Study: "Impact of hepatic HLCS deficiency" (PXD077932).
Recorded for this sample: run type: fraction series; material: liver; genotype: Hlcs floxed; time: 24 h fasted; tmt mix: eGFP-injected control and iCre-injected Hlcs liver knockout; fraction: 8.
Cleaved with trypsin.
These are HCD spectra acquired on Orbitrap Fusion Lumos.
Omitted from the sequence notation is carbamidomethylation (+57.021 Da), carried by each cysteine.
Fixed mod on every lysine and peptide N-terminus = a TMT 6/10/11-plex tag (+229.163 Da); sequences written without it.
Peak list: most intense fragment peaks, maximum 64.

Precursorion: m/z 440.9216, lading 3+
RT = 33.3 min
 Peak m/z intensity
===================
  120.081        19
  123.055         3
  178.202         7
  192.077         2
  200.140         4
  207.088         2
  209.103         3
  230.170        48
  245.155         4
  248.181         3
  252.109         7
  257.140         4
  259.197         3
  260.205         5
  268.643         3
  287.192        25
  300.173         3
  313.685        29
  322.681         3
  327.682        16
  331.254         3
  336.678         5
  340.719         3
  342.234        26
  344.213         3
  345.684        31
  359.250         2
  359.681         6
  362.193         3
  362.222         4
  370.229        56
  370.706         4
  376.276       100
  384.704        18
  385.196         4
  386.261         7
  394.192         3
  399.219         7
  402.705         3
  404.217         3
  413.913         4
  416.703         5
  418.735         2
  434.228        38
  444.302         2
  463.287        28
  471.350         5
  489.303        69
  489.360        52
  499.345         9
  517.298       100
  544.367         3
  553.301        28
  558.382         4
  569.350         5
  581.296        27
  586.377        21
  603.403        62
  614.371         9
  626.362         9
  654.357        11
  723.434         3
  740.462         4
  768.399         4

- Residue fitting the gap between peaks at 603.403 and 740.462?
  The gap comes to 137.059. The residue that fits is histidine (H), residue mass 137.059.

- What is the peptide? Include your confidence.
  1) GM[Oxidation]FHNIK | confident

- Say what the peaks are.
  517.298 b3-CH4SO | 376.276 y1 | 603.403 y3 | 370.229 b2-CH4SO | 489.360 y2 | 230.170 cleaved tag | 434.228 b2 | 553.301 a3 | 581.296 b3 | 287.192 b1 | 586.377 y3-NH3 | 120.081 imm(F) | 654.357 b4-CH4SO | 252.109 int. HN | 359.681 b4++ | 471.350 y2-H2O | 416.703 b5++ | 768.399 b5-CH4SO | 362.222 y4-NH3++ | 740.462 y4 | 723.434 y4-NH3 | 259.197 a1 | 359.250 y1-NH3

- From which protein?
  Solute carrier organic anion transporter family member 2B1 (Slco2b1, Q8BXB6), residues 35 to 41.

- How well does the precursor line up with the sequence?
  theoretical_mz=440.9215; error=+0.3 ppm.